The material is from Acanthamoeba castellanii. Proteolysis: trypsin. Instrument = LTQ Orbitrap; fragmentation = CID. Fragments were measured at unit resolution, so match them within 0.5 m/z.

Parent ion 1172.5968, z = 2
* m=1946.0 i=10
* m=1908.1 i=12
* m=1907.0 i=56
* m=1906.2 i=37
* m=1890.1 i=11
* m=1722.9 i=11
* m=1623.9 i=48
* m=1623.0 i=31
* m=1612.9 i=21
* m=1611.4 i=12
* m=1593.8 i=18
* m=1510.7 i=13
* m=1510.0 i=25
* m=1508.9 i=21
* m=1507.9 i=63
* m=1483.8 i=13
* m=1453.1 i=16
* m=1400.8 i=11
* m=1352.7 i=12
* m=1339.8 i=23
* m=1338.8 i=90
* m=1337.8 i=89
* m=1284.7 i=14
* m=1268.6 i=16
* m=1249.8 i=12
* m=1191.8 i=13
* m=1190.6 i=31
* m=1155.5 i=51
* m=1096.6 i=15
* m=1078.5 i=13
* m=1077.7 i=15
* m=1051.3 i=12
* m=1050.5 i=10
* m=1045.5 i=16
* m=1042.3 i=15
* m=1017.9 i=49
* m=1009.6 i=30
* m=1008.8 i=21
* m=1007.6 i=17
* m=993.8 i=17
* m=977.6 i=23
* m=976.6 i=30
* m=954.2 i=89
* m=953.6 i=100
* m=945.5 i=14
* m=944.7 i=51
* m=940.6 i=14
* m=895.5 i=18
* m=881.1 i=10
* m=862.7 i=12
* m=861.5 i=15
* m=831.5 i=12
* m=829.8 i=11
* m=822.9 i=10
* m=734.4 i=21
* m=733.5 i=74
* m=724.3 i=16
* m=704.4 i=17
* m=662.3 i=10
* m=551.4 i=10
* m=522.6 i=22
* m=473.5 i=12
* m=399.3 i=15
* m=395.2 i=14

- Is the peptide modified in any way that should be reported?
  The answer is no.

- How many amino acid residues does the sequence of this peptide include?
  20 amino acid residues.

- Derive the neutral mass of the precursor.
  It is 2343.179 Da, since (m/z − 1.00728) × 2 gives that value.

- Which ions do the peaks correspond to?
  473.5 y_4, 733.5 y_6 +PY, 976.6 y_8 +DQ, 1077.7 y_9 +T, 1190.6 y_10 +L, 1337.8 y_11 +F, 1507.9 y_13 +GI, 1623.0 y_14 +D, 1906.2 y_17 +PSV, 953.6 y_17++, 1017.9 y_18++ +Q, 1007.6 b_9, 1483.8 b_13, 944.7 y_17-H2O++, 704.4 b_6-H2O, 1249.8 b_11-H2O, 1593.8 b_14-H2O, 861.5 y_7 or y_15++, 734.4 y_6 isotope, 977.6 y_8 isotope, 1191.8 y_10 isotope, 1338.8 y_11 isotope, 1508.9 y_13 isotope

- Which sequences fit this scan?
  YFQPSVDGIFLTDQPYNLVK
Assignment confidence: firm

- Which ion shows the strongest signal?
  Identity of m/z 953.6: y_17++ - the last 17 residues (PSVDGIFLTDQPYNLVK), charge 2+.